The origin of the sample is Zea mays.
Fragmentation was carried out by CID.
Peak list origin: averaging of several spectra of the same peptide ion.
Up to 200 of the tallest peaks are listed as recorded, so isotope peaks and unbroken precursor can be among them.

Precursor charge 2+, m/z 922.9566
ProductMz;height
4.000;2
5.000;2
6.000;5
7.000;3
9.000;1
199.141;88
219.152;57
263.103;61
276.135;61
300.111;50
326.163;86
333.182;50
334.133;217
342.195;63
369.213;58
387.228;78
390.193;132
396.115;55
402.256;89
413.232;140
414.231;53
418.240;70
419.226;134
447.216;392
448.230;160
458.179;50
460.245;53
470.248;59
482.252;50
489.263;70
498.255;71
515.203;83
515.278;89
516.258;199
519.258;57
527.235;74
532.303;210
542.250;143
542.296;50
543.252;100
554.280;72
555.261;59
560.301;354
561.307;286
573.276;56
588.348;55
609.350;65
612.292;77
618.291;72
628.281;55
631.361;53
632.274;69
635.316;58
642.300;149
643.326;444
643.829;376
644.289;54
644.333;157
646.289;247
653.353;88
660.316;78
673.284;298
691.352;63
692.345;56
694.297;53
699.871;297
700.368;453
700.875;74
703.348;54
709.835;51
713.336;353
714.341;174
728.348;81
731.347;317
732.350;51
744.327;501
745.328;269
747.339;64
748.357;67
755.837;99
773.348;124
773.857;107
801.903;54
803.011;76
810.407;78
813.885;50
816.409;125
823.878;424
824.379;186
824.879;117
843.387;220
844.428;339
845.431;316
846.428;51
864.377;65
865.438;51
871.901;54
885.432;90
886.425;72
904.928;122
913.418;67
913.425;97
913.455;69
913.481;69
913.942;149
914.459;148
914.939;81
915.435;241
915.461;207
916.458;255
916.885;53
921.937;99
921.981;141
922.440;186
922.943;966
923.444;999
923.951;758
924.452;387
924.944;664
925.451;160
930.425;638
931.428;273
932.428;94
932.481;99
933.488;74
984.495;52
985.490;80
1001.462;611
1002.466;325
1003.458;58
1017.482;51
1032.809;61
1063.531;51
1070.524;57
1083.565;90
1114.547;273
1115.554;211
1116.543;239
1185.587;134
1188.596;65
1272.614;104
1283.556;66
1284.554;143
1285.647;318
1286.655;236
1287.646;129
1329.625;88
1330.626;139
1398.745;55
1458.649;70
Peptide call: VVTSEGSALASVAMESLGH 99%
Bond coverage: 13 of 18
Fragment matches: b2 (199.14); b4-H2O (369.21); b4 (387.23); b5-H2O (498.26); b5 (516.26); y5 (542.25); y5 M+1 (543.25); b6-H2O (555.26); b6 (573.28); b7-H2O (642.30); b7 (660.32); y6 (673.28); a8 (703.35); b8-H2O (713.34); b8-H2O M+1 (714.34); b8 (731.35); b8 M+1 (732.35); y7 (744.33); y7 M+1 (745.33); y16++ (773.35); y16++ M+1 (773.86); y17++ (823.88); y17++ M+1 (824.38); y17++ M+2 (824.88); y8 (843.39); b9 (844.43); b9 M+1 (845.43); b9 M+2 (846.43); p-H2O++ (913.94); p-H2O++ M+1 (914.46); b10 (915.46); p++ (922.94); p++ M+1 (923.44); p++ M+2 (923.95); p++ M+3 (924.45); y9 (930.43); y9 M+1 (931.43); y9 M+2 (932.43); b11-H2O (984.50); y10 (1001.46); y10 M+1 (1002.47); y10 M+2 (1003.46); b12-H2O (1083.57); y11 (1114.55); y11 M+1 (1115.55); y11 M+2 (1116.54); y12 (1185.59); y13 (1272.61); b14-H2O (1285.65); b14-H2O M+1 (1286.66); b14-H2O M+2 (1287.65); y14 (1329.63); y14 M+1 (1330.63); y15 (1458.65)